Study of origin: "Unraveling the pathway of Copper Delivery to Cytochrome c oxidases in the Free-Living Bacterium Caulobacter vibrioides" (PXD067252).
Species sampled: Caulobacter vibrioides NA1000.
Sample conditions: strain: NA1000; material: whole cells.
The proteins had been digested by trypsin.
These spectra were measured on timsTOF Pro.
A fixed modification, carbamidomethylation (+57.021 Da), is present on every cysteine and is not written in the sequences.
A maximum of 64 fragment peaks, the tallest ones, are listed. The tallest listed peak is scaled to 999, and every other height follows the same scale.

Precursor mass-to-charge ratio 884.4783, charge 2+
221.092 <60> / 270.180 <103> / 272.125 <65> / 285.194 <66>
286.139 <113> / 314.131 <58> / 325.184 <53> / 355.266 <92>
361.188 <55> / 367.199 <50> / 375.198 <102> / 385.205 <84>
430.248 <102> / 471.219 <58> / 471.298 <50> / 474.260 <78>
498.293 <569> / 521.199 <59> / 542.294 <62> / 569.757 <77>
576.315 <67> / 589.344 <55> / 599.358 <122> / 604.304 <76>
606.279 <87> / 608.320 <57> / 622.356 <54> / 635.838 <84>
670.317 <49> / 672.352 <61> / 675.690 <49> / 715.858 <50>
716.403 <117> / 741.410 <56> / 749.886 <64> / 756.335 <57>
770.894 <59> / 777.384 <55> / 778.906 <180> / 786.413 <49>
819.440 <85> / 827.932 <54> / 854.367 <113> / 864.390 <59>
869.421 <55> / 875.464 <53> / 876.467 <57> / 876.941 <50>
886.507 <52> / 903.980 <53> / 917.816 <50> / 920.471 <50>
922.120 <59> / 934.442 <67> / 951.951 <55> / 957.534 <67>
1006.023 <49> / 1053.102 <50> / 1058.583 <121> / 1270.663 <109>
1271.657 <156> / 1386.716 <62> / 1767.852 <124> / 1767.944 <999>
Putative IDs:
#1 LVGLDPDTAGLEIIN(+0.98)AR [highly likely, 90%]
PTMs: deamidation on N15; Formula: C77H130N20O27; Calculated mass: 1766.9414 Da; Precursor error: +0.3 ppm; Matched intensity: 46%
Fragment assignments: 361.19 (y3 +N(+0.98)AR) | 474.26 (y4 +I) | 716.40 (y6 +EI) | 886.51 (y8 +GL) | 957.53 (y9 +A) | 1058.58 (y10 +T) | 1270.66 (y12 +PD) | 635.84 (y12^2) | 749.89 (y14^2 +LD) | 827.93 (y16^2 +VG) | 270.18 (b3 +LVG) | 498.29 (b5 +LD) | 875.46 (p-H2O^2) | 1767.94 (p) | 286.14 (int. GLD) | 1271.66 (y12 iso1)